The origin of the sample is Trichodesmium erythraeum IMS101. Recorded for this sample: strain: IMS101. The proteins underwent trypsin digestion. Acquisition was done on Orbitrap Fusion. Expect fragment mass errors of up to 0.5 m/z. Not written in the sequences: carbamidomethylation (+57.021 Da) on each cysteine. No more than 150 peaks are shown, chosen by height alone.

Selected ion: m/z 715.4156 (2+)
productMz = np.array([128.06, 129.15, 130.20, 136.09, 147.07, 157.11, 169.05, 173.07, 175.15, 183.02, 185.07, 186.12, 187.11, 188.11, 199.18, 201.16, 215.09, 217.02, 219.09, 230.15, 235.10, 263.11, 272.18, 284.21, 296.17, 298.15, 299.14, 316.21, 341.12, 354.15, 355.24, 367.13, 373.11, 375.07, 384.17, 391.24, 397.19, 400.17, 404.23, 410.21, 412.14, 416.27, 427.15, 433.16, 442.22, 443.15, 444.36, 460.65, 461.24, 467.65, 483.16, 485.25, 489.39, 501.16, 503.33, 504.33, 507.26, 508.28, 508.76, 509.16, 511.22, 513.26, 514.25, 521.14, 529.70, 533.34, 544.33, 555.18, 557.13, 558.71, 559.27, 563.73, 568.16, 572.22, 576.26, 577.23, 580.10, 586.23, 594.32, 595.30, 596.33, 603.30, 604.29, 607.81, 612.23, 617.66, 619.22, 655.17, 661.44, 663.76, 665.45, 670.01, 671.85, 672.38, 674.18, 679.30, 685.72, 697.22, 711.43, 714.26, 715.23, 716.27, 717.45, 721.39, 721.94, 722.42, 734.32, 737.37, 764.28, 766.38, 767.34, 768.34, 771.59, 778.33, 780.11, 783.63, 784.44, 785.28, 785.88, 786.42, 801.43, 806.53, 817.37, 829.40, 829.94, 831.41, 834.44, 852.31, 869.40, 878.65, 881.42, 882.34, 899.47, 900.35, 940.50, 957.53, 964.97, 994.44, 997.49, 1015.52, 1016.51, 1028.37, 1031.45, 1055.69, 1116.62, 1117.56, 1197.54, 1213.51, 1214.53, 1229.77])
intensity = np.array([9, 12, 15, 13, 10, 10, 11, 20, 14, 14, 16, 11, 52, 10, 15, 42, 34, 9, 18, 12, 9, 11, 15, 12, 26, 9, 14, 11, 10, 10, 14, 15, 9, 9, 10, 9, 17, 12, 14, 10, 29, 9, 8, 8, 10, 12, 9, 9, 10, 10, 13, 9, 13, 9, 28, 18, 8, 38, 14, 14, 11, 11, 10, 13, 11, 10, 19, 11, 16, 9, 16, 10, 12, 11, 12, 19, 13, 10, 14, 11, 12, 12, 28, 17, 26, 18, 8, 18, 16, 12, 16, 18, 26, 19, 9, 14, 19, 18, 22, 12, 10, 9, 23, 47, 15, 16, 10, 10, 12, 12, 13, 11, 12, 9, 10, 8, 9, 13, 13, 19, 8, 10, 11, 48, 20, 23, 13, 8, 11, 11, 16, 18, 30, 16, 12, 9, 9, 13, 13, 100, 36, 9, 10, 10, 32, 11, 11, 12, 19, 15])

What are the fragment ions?
147.07 y1 | 173.07 a2 | 201.16 b2 | 230.15 y2-18 | 296.17 b3-18 | 397.19 b4-18 | 404.23 y4 | 503.33 y5 | 508.28 y10(2+) | 604.29 y6 | 717.45 y7 | 831.41 y8 | 1015.52 y10 | 1016.51 y10 M+1 | 1116.62 y11 | 1117.56 y11 M+1 | 1229.77 y12

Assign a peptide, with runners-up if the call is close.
{"VTITPSNLTVVGTK": "high, 99%"}